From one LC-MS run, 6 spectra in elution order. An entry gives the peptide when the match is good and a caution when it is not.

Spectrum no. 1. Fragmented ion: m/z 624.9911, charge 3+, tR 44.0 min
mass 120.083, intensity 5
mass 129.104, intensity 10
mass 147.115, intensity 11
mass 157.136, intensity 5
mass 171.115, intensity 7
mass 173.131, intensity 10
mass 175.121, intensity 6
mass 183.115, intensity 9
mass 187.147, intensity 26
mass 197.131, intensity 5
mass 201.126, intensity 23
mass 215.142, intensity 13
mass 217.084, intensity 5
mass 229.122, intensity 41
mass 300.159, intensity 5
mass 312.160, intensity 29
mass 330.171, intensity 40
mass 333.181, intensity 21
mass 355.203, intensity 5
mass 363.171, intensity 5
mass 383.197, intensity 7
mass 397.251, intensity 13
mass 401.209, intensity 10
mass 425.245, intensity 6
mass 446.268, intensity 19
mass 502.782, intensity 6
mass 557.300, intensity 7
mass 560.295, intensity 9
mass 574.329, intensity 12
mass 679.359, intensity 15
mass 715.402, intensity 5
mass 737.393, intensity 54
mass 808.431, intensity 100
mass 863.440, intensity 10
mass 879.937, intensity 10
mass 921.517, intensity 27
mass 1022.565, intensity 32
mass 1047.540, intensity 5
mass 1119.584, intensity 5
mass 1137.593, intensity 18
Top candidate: LGENTPFLDKYQYQR with an M+1 precursor
Reliability: 75%
What each peak is:
mass 120.083, intensity 5, annotation imm(F)
mass 129.104, intensity 10, annotation none
mass 147.115, intensity 11, annotation none
mass 157.136, intensity 5, annotation none
mass 171.115, intensity 7, annotation b2
mass 173.131, intensity 10, annotation none
mass 175.121, intensity 6, annotation y1
mass 183.115, intensity 9, annotation none
mass 187.147, intensity 26, annotation none
mass 197.131, intensity 5, annotation none
mass 201.126, intensity 23, annotation none
mass 215.142, intensity 13, annotation none
mass 217.084, intensity 5, annotation none
mass 229.122, intensity 41, annotation none
mass 300.159, intensity 5, annotation b3
mass 312.160, intensity 29, annotation none
mass 330.171, intensity 40, annotation none
mass 333.181, intensity 21, annotation none
mass 355.203, intensity 5, annotation none
mass 363.171, intensity 5, annotation none
mass 383.197, intensity 7, annotation none
mass 397.251, intensity 13, annotation none
mass 401.209, intensity 10, annotation none
mass 425.245, intensity 6, annotation none
mass 446.268, intensity 19, annotation none
mass 502.782, intensity 6, annotation none
mass 557.300, intensity 7, annotation y8^2
mass 560.295, intensity 9, annotation none
mass 574.329, intensity 12, annotation none
mass 679.359, intensity 15, annotation y10^2
mass 715.402, intensity 5, annotation none
mass 737.393, intensity 54, annotation none
mass 808.431, intensity 100, annotation none
mass 863.440, intensity 10, annotation none
mass 879.937, intensity 10, annotation y14^2
mass 921.517, intensity 27, annotation none
mass 1022.565, intensity 32, annotation none
mass 1047.540, intensity 5, annotation none
mass 1119.584, intensity 5, annotation none
mass 1137.593, intensity 18, annotation none

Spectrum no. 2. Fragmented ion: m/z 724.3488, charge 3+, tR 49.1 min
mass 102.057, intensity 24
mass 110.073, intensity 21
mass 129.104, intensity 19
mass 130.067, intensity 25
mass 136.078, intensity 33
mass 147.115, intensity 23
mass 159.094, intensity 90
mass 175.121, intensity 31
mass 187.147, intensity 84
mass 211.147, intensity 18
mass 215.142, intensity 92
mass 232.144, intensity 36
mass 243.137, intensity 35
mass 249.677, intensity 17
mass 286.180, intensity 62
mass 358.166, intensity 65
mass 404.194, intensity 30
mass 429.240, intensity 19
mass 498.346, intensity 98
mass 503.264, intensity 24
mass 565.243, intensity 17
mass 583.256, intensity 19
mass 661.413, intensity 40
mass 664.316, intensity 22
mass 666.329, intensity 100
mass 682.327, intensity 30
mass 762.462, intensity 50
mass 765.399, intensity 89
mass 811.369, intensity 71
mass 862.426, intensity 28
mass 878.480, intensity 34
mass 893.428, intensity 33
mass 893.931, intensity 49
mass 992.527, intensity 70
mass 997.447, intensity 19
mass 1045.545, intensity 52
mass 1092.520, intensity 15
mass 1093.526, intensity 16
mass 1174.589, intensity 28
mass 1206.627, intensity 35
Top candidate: HSQETVEWEN[Ammonia-loss]GETYPLIR
Reliability: 70%
What each peak is:
mass 102.057, intensity 24, annotation imm(E)
mass 110.073, intensity 21, annotation imm(H)
mass 129.104, intensity 19, annotation none
mass 130.067, intensity 25, annotation none
mass 136.078, intensity 33, annotation imm(Y)
mass 147.115, intensity 23, annotation none
mass 159.094, intensity 90, annotation imm(W)
mass 175.121, intensity 31, annotation y1
mass 187.147, intensity 84, annotation none
mass 211.147, intensity 18, annotation none
mass 215.142, intensity 92, annotation none
mass 232.144, intensity 36, annotation none
mass 243.137, intensity 35, annotation none
mass 249.677, intensity 17, annotation y4^2
mass 286.180, intensity 62, annotation none
mass 358.166, intensity 65, annotation none
mass 404.194, intensity 30, annotation none
mass 429.240, intensity 19, annotation none
mass 498.346, intensity 98, annotation y4
mass 503.264, intensity 24, annotation none
mass 565.243, intensity 17, annotation b5-18
mass 583.256, intensity 19, annotation b5
mass 661.413, intensity 40, annotation y5
mass 664.316, intensity 22, annotation b6-18
mass 666.329, intensity 100, annotation none
mass 682.327, intensity 30, annotation b6
mass 762.462, intensity 50, annotation y6
mass 765.399, intensity 89, annotation none
mass 811.369, intensity 71, annotation b7
mass 862.426, intensity 28, annotation none
mass 878.480, intensity 34, annotation none
mass 893.428, intensity 33, annotation none
mass 893.931, intensity 49, annotation none
mass 992.527, intensity 70, annotation none
mass 997.447, intensity 19, annotation b8
mass 1045.545, intensity 52, annotation y9
mass 1092.520, intensity 15, annotation none
mass 1093.526, intensity 16, annotation none
mass 1174.589, intensity 28, annotation y10
mass 1206.627, intensity 35, annotation none

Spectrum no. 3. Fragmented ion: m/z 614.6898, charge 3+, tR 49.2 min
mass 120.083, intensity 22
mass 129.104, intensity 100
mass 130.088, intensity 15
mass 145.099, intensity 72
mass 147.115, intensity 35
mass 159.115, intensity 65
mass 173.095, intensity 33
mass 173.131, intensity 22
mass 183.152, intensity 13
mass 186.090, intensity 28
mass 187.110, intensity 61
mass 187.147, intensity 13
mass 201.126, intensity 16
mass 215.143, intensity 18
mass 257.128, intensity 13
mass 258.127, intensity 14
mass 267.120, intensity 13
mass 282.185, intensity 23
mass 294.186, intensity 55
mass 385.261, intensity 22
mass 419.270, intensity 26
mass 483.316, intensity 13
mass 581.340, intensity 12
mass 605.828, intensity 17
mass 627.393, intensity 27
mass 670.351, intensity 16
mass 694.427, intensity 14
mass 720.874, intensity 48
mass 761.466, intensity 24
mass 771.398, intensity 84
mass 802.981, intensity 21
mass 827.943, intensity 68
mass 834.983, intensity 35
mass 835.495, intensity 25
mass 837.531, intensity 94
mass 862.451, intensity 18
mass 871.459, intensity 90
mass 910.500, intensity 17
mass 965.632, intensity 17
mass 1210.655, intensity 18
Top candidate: TAM[Oxidation]ENLSIKPIIEPIR with an M+1 precursor
Reliability: 85%
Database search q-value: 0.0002; Protein's organism: Carnobacterium divergens; Order taken from the database: T1-A2, E4-I8, P10-I11, I12-E13, P14-R16
What each peak is:
mass 120.083, intensity 22, annotation none
mass 129.104, intensity 100, annotation none
mass 130.088, intensity 15, annotation none
mass 145.099, intensity 72, annotation a2
mass 147.115, intensity 35, annotation none
mass 159.115, intensity 65, annotation none
mass 173.095, intensity 33, annotation b2
mass 173.131, intensity 22, annotation none
mass 183.152, intensity 13, annotation none
mass 186.090, intensity 28, annotation none
mass 187.110, intensity 61, annotation none
mass 187.147, intensity 13, annotation none
mass 201.126, intensity 16, annotation none
mass 215.143, intensity 18, annotation none
mass 257.128, intensity 13, annotation none
mass 258.127, intensity 14, annotation none
mass 267.120, intensity 13, annotation none
mass 282.185, intensity 23, annotation none
mass 294.186, intensity 55, annotation none
mass 385.261, intensity 22, annotation y3
mass 419.270, intensity 26, annotation y7^2
mass 483.316, intensity 13, annotation y8^2
mass 581.340, intensity 12, annotation none
mass 605.828, intensity 17, annotation none
mass 627.393, intensity 27, annotation y5
mass 670.351, intensity 16, annotation none
mass 694.427, intensity 14, annotation none
mass 720.874, intensity 48, annotation none
mass 761.466, intensity 24, annotation y13^2
mass 771.398, intensity 84, annotation none
mass 802.981, intensity 21, annotation y14-64^2
mass 827.943, intensity 68, annotation none
mass 834.983, intensity 35, annotation y14^2
mass 835.495, intensity 25, annotation none
mass 837.531, intensity 94, annotation y7
mass 862.451, intensity 18, annotation none
mass 871.459, intensity 90, annotation none
mass 910.500, intensity 17, annotation none
mass 965.632, intensity 17, annotation y8
mass 1210.655, intensity 18, annotation none

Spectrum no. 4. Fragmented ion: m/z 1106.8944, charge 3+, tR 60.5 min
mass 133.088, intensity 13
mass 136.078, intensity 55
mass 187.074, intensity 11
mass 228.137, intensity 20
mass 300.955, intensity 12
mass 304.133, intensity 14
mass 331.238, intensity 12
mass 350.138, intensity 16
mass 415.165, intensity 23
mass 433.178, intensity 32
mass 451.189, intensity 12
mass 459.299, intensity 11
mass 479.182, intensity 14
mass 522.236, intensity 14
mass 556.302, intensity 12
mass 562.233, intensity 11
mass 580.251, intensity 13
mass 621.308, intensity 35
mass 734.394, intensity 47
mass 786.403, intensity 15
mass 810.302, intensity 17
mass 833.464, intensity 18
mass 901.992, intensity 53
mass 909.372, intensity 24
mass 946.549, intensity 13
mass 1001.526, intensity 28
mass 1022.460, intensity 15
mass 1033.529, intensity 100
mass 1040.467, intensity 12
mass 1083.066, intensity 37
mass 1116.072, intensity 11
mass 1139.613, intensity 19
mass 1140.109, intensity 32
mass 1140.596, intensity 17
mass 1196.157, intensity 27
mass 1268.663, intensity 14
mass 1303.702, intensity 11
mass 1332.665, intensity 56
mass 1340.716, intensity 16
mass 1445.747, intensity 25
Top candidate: EGYTFDDVLLVPAESHVLPNDVDM[Oxidation]SVQLAK with an M+1 precursor
Reliability: 90%
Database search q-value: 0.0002; Protein's organism: Carnobacterium divergens; Order taken from the database: E1-G2, F5-V8, P12-V17, P19-V26, L28-K30
What each peak is:
mass 133.088, intensity 13, annotation none
mass 136.078, intensity 55, annotation imm(Y)
mass 187.074, intensity 11, annotation b2
mass 228.137, intensity 20, annotation int VQ
mass 300.955, intensity 12, annotation none
mass 304.133, intensity 14, annotation none
mass 331.238, intensity 12, annotation y3
mass 350.138, intensity 16, annotation b3
mass 415.165, intensity 23, annotation none
mass 433.178, intensity 32, annotation b4-18
mass 451.189, intensity 12, annotation b4
mass 459.299, intensity 11, annotation y4
mass 479.182, intensity 14, annotation int TFDD
mass 522.236, intensity 14, annotation int PAESH
mass 556.302, intensity 12, annotation none
mass 562.233, intensity 11, annotation none
mass 580.251, intensity 13, annotation b5-18
mass 621.308, intensity 35, annotation int PAESHV
mass 734.394, intensity 47, annotation none
mass 786.403, intensity 15, annotation none
mass 810.302, intensity 17, annotation b7-18
mass 833.464, intensity 18, annotation none
mass 901.992, intensity 53, annotation none
mass 909.372, intensity 24, annotation b8-18
mass 946.549, intensity 13, annotation none
mass 1001.526, intensity 28, annotation y19-64^2
mass 1022.460, intensity 15, annotation b9-18
mass 1033.529, intensity 100, annotation y19^2
mass 1040.467, intensity 12, annotation b9
mass 1083.066, intensity 37, annotation y20^2
mass 1116.072, intensity 11, annotation none
mass 1139.613, intensity 19, annotation y21^2
mass 1140.109, intensity 32, annotation y21^2 iso1
mass 1140.596, intensity 17, annotation none
mass 1196.157, intensity 27, annotation y22^2
mass 1268.663, intensity 14, annotation y12-64
mass 1303.702, intensity 11, annotation none
mass 1332.665, intensity 56, annotation y12
mass 1340.716, intensity 16, annotation none
mass 1445.747, intensity 25, annotation y13

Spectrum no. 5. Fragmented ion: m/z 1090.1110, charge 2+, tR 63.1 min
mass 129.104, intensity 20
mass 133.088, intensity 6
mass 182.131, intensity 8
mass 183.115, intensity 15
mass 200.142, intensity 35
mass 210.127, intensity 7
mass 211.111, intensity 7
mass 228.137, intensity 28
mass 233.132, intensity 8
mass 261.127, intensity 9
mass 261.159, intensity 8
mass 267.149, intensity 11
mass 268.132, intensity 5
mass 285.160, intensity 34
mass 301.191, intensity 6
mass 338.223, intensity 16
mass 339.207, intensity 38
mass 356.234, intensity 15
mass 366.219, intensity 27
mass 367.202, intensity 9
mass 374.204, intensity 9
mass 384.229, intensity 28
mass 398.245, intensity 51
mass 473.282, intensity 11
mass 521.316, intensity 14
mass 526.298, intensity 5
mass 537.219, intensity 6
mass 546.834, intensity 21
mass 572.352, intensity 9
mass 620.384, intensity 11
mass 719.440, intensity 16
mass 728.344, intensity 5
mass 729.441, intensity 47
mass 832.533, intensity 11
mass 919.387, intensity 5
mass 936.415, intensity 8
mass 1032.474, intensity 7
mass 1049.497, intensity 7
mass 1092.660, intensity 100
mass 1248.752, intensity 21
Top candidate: LSDPSDLLNTGIEIIAQPPGK with an M+1 precursor
Reliability: 60%
What each peak is:
mass 129.104, intensity 20, annotation none
mass 133.088, intensity 6, annotation none
mass 182.131, intensity 8, annotation none
mass 183.115, intensity 15, annotation b2-18
mass 200.142, intensity 35, annotation none
mass 210.127, intensity 7, annotation none
mass 211.111, intensity 7, annotation none
mass 228.137, intensity 28, annotation none
mass 233.132, intensity 8, annotation none
mass 261.127, intensity 9, annotation none
mass 261.159, intensity 8, annotation none
mass 267.149, intensity 11, annotation none
mass 268.132, intensity 5, annotation none
mass 285.160, intensity 34, annotation none
mass 301.191, intensity 6, annotation y3
mass 338.223, intensity 16, annotation none
mass 339.207, intensity 38, annotation none
mass 356.234, intensity 15, annotation none
mass 366.219, intensity 27, annotation none
mass 367.202, intensity 9, annotation none
mass 374.204, intensity 9, annotation none
mass 384.229, intensity 28, annotation none
mass 398.245, intensity 51, annotation y4
mass 473.282, intensity 11, annotation none
mass 521.316, intensity 14, annotation none
mass 526.298, intensity 5, annotation y5
mass 537.219, intensity 6, annotation none
mass 546.834, intensity 21, annotation none
mass 572.352, intensity 9, annotation none
mass 620.384, intensity 11, annotation none
mass 719.440, intensity 16, annotation none
mass 728.344, intensity 5, annotation b7
mass 729.441, intensity 47, annotation none
mass 832.533, intensity 11, annotation none
mass 919.387, intensity 5, annotation none
mass 936.415, intensity 8, annotation none
mass 1032.474, intensity 7, annotation none
mass 1049.497, intensity 7, annotation none
mass 1092.660, intensity 100, annotation none
mass 1248.752, intensity 21, annotation none

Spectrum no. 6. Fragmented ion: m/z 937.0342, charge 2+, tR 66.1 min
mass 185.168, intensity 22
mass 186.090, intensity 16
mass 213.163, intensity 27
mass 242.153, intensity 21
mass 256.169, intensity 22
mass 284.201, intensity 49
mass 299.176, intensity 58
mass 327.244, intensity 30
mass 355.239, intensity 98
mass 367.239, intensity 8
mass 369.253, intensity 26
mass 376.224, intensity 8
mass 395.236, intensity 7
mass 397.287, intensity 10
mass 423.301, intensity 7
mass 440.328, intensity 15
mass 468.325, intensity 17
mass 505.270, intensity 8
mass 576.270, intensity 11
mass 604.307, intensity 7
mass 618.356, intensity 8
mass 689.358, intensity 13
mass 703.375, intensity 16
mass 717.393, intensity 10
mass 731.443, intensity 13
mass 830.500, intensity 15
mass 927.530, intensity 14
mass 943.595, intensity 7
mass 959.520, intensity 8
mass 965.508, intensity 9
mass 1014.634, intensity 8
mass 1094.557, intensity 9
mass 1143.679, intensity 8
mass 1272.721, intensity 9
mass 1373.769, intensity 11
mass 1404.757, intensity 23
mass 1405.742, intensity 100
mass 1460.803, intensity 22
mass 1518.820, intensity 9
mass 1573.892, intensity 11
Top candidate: QGIISTEEALVLLESAAK with an M+1 precursor
Reliability: 99%
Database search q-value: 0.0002; Order taken from the database: Q1-G2, L10-V11, S15-K18
What each peak is:
mass 185.168, intensity 22, annotation none
mass 186.090, intensity 16, annotation b2
mass 213.163, intensity 27, annotation none
mass 242.153, intensity 21, annotation none
mass 256.169, intensity 22, annotation none
mass 284.201, intensity 49, annotation int GII
mass 299.176, intensity 58, annotation b3
mass 327.244, intensity 30, annotation none
mass 355.239, intensity 98, annotation none
mass 367.239, intensity 8, annotation none
mass 369.253, intensity 26, annotation none
mass 376.224, intensity 8, annotation y4
mass 395.236, intensity 7, annotation b4-17
mass 397.287, intensity 10, annotation int ALVL
mass 423.301, intensity 7, annotation none
mass 440.328, intensity 15, annotation none
mass 468.325, intensity 17, annotation none
mass 505.270, intensity 8, annotation y5
mass 576.270, intensity 11, annotation none
mass 604.307, intensity 7, annotation none
mass 618.356, intensity 8, annotation y6
mass 689.358, intensity 13, annotation none
mass 703.375, intensity 16, annotation none
mass 717.393, intensity 10, annotation none
mass 731.443, intensity 13, annotation y7
mass 830.500, intensity 15, annotation none
mass 927.530, intensity 14, annotation precursor-18^2
mass 943.595, intensity 7, annotation y9
mass 959.520, intensity 8, annotation none
mass 965.508, intensity 9, annotation none
mass 1014.634, intensity 8, annotation y10
mass 1094.557, intensity 9, annotation none
mass 1143.679, intensity 8, annotation y11
mass 1272.721, intensity 9, annotation y12
mass 1373.769, intensity 11, annotation y13
mass 1404.757, intensity 23, annotation none
mass 1405.742, intensity 100, annotation none
mass 1460.803, intensity 22, annotation y14
mass 1518.820, intensity 9, annotation none
mass 1573.892, intensity 11, annotation y15

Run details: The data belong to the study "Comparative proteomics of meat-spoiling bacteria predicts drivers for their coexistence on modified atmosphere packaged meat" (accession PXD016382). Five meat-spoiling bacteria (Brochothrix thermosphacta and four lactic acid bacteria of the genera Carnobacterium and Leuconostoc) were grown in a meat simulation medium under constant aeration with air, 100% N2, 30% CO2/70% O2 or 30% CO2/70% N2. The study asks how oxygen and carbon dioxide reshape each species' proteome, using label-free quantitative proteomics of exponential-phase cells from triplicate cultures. Sample details: material: bacterial cells; medium: meat simulation medium; time: exponential growth phase. The peptides come from proteins digested with trypsin. The instrument in this experiment was Q Exactive HF-X; ions were fragmented by HCD.